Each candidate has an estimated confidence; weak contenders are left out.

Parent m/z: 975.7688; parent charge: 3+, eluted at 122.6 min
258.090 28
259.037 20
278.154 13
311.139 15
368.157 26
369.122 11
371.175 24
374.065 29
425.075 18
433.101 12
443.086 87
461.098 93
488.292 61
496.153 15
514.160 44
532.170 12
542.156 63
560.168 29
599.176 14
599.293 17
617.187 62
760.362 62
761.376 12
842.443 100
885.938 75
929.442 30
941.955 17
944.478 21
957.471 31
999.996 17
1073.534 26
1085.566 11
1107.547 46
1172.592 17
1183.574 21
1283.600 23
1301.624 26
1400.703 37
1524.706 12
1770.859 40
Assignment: C[Pyro-carbamidomethyl]DDSVGYFVEPC[Carbamidomethyl]IVESKDPQEPIMK [75%]; alternatively something unlisted [25%]
Assignments:
  842.443 y7
  461.098 b4
  443.086 b4-H2O
  885.938 y15^2
  542.156 b5-H2O
  617.187 b6
  488.292 y4
  1770.859 y15
  1400.703 y12
  957.471 y8
  560.168 b5
  374.065 b3
  258.090 internal PC[Carbamidomethyl]
  368.157 internal GYF
  1073.534 y18^2
  1301.624 y11
  371.175 internal PC[Carbamidomethyl]I
  1183.574 y20^2
  259.037 b2
  1172.592 y10
  941.955 y16-NH3^2
  999.996 y17^2
  311.139 internal YF
  599.176 b6-H2O
  278.154 y2
  532.170 a5
  433.101 a4
  1085.566 y9

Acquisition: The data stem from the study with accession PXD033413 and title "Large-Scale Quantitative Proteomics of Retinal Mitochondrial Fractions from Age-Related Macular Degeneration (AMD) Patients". The sample was prepared from Homo sapiens. Recorded for this sample: material: retinal pigment epithelium, organelle-enriched fraction; clinical group: early AMD (Minnesota Grading System stage 2). Proteins were subjected to digestion with trypsin. These spectra were measured on Orbitrap Fusion Lumos.